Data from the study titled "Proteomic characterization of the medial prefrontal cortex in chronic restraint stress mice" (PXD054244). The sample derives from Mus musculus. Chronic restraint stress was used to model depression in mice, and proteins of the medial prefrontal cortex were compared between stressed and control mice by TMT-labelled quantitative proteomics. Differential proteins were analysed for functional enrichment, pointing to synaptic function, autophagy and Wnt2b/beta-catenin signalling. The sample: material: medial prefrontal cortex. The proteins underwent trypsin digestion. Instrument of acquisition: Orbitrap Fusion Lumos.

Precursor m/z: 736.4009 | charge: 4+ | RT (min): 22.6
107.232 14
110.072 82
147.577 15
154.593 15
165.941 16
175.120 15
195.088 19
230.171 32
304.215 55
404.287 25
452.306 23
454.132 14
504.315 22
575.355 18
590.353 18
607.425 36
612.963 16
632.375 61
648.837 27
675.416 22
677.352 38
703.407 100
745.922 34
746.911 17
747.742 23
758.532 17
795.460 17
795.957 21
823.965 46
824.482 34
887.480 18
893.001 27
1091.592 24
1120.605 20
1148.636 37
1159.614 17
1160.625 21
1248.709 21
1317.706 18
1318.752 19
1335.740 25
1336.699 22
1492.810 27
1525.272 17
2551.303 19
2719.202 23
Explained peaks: 110.072 (imm. H); 175.120 (y1); 195.088 (HG internal); 304.215 (y2++); 504.315 (b3); 575.355 (b4); 607.425 (y2); 632.375 (b5); 648.837 (b13++); 675.416 (a6); 677.352 (b14++); 703.407 (b6); 745.922 (y13++); 795.460 (y14++); 795.957 (y14++ 13C); 823.965 (y15++); 887.480 (b8); 1120.605 (y22++); 1148.636 (y9); 1159.614 (b12); 1160.625 (b12 13C)
ID: [+304.2071]-GAAAGAPSGSGAHGVSGVVGGGSAPDK[+304.2071]R
Reliability: 90%
PTMs: a TMTpro tag on the N-terminus and a TMTpro tag on K27
Calculated monoisotopic mass: 2941.5615 Da
Mass error: +4.4 ppm
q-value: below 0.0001
Species: Mus musculus